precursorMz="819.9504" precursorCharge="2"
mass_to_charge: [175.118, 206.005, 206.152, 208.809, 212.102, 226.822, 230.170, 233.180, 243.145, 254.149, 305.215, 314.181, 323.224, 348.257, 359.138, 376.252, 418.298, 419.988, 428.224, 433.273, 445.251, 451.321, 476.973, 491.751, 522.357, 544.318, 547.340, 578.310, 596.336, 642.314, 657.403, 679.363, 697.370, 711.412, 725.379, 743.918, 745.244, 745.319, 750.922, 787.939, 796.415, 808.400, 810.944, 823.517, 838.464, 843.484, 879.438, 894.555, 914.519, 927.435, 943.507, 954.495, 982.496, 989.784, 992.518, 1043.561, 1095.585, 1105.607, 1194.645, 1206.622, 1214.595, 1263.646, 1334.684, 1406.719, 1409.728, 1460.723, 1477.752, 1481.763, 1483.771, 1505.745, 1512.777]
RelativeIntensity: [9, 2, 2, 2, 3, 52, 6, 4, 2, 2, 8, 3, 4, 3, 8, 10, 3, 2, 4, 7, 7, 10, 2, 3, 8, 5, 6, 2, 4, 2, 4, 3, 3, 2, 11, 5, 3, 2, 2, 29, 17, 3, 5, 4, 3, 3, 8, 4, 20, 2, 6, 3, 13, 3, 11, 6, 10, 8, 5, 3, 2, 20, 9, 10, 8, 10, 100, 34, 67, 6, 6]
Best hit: [TMTpro]-AGYEAWLVGGGVR
Estimated confidence: near certain
Formula: C69[13C]7H116N18[15N]2O20
Precursor mass error: +0.7 ppm
Backbone bonds with an ion: 9 of 12
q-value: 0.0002
Neutral mass: 1637.886 Da
Interpreted peaks: 175.12 is y1; 305.22 is cleaved tag; 314.18 is y3-NH3; 348.26 is a1; 376.25 is b1; 428.22 is y5-NH3; 433.27 is b2; 445.25 is y5; 544.32 is y6; 596.34 is b3; 657.40 is y7; 725.38 is b4; 796.42 is b5; 810.94 is parent-H2O^2+; 843.48 is y8; 914.52 is y9; 954.50 is a6; 982.50 is b6; 1043.56 is y10; 1095.59 is b7; 1194.65 is b8; 1206.62 is y11; 1263.65 is y12

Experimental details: The proteins were cleaved with trypsin. Tandem mass spectra were obtained on Orbitrap Fusion Lumos.